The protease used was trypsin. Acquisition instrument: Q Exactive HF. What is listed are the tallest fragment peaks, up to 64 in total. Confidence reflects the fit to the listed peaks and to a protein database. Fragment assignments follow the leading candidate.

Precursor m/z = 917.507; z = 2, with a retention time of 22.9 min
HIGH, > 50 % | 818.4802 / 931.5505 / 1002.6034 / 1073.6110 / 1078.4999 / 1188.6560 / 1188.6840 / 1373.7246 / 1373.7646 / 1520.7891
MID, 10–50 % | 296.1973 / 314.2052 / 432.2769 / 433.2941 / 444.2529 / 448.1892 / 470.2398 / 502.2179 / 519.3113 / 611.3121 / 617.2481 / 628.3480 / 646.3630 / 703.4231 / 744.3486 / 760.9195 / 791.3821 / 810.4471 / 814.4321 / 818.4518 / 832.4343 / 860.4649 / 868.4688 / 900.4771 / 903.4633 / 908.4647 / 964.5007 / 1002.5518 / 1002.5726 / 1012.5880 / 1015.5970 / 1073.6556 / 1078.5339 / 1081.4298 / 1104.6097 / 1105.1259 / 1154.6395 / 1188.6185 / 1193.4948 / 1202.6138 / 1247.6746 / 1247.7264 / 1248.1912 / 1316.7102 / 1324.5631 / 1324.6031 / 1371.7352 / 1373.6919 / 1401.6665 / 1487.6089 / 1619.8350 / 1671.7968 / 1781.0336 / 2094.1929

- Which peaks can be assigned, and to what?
  - y9, 931.5505
- y14, 1373.7246
- y12, 1188.6560
- y15, 1520.7891
- y11, 1073.6110
- y10, 1002.5726
- y13, 1316.7102
- b3-18, 296.1973
- b8, 832.4343
- y8, 818.4518
- y16^2, 810.4471
- b9, 903.4633
- b7-17, 744.3486
- b3, 314.2052
- y4, 432.2769
- y5, 519.3113
- y16, 1619.8350
- b6-18, 628.3480
- b6, 646.3630
- y7, 703.4231
- b12, 1202.6138

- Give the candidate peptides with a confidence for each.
  LTVFGQDAAIDALSTAIK
ID confidence: 0.99
Alternatives: nothing close

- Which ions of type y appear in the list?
  y4, y5, y7, y8, y9, y10, y11, y12, y13, y14, y15 and y16.

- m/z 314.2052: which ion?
  m/z 314.2052 is labelled b3, which refers to the first 3 residues (LTV), charge 1+.

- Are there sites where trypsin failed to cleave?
  None were missed.